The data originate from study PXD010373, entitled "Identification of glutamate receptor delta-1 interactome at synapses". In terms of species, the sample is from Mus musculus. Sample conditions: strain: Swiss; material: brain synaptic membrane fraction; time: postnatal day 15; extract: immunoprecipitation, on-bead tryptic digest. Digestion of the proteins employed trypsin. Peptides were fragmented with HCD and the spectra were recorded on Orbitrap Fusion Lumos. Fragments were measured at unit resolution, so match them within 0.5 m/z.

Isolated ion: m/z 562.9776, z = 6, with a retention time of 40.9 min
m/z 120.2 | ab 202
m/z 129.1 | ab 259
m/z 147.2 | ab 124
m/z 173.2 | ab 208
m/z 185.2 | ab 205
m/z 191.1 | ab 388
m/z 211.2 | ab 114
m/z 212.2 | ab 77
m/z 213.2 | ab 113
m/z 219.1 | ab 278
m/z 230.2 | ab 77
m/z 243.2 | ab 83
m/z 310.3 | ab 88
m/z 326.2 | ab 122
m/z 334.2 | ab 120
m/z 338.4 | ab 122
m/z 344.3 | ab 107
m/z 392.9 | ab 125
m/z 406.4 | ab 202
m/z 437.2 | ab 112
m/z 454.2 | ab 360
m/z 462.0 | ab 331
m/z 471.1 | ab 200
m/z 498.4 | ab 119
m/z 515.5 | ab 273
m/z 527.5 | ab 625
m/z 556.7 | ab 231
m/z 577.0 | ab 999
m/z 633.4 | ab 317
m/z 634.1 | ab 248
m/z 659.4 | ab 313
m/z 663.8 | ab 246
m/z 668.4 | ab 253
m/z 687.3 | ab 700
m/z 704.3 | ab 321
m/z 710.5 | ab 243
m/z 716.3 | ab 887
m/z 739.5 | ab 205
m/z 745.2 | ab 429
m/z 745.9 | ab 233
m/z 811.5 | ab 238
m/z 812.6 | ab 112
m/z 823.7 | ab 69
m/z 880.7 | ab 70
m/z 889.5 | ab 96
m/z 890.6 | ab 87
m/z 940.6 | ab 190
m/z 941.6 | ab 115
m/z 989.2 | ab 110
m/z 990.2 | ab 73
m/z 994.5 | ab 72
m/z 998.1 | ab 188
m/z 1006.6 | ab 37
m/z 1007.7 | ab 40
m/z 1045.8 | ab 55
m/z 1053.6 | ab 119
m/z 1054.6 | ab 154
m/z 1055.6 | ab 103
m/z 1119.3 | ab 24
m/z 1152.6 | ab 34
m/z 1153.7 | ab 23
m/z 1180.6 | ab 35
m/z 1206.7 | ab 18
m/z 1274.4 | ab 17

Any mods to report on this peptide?
Negative.

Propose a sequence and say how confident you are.
- FADQKNPPNQSSNERPPSLLVIETKKPPLK [high, 99%]

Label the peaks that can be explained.
129.1 -> y1-H2O, 147.2 -> y1, 191.1 -> a2, 219.1 -> b2, 243.2 -> y2-NH3, 334.2 -> b3, 406.4 -> y7^2+, 437.2 -> y4-NH3, 454.2 -> y4, 462.0 -> b4, 471.1 -> y8^2+, 527.5 -> y9^2+, 577.0 -> y10^2+, 633.4 -> y11^2+, 687.3 -> y18^3+ or b6-NH3, 704.3 -> b6, 710.5 -> y6, 716.3 -> y19^3+, 745.2 -> y20^3+, 811.5 -> y7, 812.6 -> y7 13C, 940.6 -> y8, 941.6 -> y8 13C, 989.2 -> b18-H2O^2+, 994.5 -> b9-H2O, 998.1 -> b18^2+, 1053.6 -> y9, 1054.6 -> b19^2+, 1152.6 -> y10, 1153.7 -> y10 13C

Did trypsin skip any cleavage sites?
2; cleavage was missed after K5 and K25.

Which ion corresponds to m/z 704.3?
Identity of m/z 704.3: b6 - the first 6 residues (FADQKN), charge 1+.

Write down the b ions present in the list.
b2, b3, b4, b6, b18 and b19.